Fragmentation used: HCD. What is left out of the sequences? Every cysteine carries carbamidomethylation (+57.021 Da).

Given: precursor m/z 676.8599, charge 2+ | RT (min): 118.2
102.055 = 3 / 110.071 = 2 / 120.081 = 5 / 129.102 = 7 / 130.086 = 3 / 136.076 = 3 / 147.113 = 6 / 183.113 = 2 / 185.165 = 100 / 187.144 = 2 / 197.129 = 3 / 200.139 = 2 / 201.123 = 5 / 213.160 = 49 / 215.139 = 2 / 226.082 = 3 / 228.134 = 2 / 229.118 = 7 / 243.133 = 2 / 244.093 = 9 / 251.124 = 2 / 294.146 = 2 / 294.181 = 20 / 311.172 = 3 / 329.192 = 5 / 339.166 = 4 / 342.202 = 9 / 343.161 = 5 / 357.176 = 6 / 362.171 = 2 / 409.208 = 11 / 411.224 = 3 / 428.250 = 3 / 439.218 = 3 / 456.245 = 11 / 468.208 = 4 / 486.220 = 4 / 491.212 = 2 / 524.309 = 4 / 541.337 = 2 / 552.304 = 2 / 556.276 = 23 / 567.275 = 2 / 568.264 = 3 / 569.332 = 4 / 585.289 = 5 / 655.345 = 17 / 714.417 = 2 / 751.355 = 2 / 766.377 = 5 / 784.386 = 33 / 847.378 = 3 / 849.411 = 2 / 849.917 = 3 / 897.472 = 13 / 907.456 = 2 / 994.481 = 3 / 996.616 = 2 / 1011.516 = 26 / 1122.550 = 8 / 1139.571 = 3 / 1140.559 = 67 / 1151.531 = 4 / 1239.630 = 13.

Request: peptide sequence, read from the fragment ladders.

The 2+ precursor at m/z 676.8599 corresponds to a neutral mass of 1351.705 Da.

y ladder as read from the C-terminus, with water plus a proton (19.018) as the base:
y1 147.113: +128.095 = K
y2 294.181: +147.068 = F
y3 409.208: +115.027 = D
y4 556.276: +147.068 = F
y5 655.345: +99.069 = V
y6 784.386: +129.041 = possibly E
y7 897.472: +113.086 = L/I
y8 1011.516: +114.044 = N
y9 1140.559: +129.043 = E
y10 1239.630: +99.071 = V
What is left from the last y ion to MH+: 113.08 = L/I

Beginning at a proton (1.007), read the b ions from the N-terminus:
b2 213.160: +212.153 = possibly L/I + V
b3 342.202: +129.042 = E
b4 456.245: +114.043 = N
b5 569.332: +113.087 = L/I

Partial sequence: LVENL(129.041 Da)VFDFK. L = Leu or Ile.

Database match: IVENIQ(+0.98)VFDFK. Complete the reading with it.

Gap 129.041 -> Q(+0.98) (129.043)
Total: 1351.702 Da calculated, 1351.705 Da from the precursor.

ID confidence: 99%
Fragment assignments: y1 at 147.11 | y2 at 294.18 | y3 at 409.21 | y4 at 556.28 | y5 at 655.35 | y6 at 784.39 | y7 at 897.47 | y8 at 1011.52 | y9 at 1140.56 | y10 at 1239.63 | b2 at 213.16 | b3 at 342.20 | b4 at 456.25 | b5 at 569.33 | y1-H2O at 129.10 | y1-NH3 at 130.09 | y6-H2O at 766.38 | y8-NH3 at 994.48 | y9-H2O at 1122.55 | b4-NH3 at 439.22 | b5-NH3 at 552.30 | a2 at 185.17 | a4 at 428.25 | a5 at 541.34 | NI-CO internal at 200.14 | VE-CO internal at 201.12 | IQ(+0.98)-CO internal at 215.14 | EN-H2O internal at 226.08 | NI internal at 228.13 | VE internal at 229.12 | IQ(+0.98) internal at 243.13 | EN internal at 244.09 | ENI-H2O internal at 339.17 | VEN internal at 343.16 | ENI internal at 357.18 | VFD internal at 362.17 | ENIQ(+0.98) internal at 486.22 | Q(+0.98)VFD internal at 491.21 | immonium E at 102.06 | immonium F at 120.08